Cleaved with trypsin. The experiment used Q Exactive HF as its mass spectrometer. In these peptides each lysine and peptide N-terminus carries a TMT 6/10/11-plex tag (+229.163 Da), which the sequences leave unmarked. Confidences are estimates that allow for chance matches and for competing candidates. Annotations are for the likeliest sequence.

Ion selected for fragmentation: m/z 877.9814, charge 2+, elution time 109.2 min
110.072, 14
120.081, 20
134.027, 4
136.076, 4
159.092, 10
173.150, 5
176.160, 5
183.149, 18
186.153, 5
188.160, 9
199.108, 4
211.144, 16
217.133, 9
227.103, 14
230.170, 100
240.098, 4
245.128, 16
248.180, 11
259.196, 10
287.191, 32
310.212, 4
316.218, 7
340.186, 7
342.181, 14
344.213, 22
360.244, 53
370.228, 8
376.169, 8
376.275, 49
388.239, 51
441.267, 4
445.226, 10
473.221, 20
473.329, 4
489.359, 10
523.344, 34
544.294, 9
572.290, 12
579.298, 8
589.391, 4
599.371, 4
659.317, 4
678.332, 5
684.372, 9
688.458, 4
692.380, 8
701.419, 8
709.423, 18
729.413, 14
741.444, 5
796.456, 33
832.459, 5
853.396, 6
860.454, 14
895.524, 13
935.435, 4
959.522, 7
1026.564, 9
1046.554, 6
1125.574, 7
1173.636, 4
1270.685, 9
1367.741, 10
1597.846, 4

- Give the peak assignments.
  - imm(F), 120.081
- imm(W), 159.092
- int(TP), 199.108
- int(PF-CO), 217.133
- cleaved tag, 230.170
- int(PF), 245.128
- a1, 259.196
- b1, 287.191
- int(PPF), 342.181
- a2, 360.244
- b2-H2O, 370.228
- int(PFM), 376.169
- y1, 376.275
- b2, 388.239
- int(PPFM), 473.221
- y2, 523.344
- int(PPFMV), 572.290
- int(PPFMVS), 659.317
- y9(2+), 684.372
- a5, 701.419
- y3, 709.423
- b5, 729.413
- y4, 796.456
- a6, 832.459
- b6, 860.454
- y5, 895.524
- b7, 959.522
- y6, 1026.564
- b8, 1046.554
- y7, 1173.636
- y8, 1270.685
- y9, 1367.741

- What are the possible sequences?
  GTPPFMVSWFK
Reliability: 99%

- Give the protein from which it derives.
  Titin (TTN, A0A5F5PKC5), residues 7659 to 7669.